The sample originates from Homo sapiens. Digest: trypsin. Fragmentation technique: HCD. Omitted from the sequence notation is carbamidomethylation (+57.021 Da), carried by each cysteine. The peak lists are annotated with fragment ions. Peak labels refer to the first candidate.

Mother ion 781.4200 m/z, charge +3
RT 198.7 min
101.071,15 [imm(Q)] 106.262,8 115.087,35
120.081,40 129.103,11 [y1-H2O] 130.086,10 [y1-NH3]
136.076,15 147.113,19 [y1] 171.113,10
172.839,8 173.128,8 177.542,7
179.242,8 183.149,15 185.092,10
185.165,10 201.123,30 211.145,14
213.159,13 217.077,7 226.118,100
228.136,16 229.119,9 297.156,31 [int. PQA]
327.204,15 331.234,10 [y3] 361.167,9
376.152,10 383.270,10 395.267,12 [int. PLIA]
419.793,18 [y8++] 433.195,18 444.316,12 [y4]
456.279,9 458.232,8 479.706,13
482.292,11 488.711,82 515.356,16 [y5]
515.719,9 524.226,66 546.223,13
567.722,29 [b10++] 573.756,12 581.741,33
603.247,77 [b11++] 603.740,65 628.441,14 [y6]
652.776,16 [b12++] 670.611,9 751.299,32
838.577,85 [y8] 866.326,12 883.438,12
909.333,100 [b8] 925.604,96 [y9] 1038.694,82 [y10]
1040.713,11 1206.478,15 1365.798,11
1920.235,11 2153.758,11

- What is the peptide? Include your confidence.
  [+43.0058]-DPSGHDQEPQAVLSPLIAIALK, confident

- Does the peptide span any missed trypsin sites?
  Missed sites: 0.

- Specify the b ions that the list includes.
  b8, b10, b11 and b12.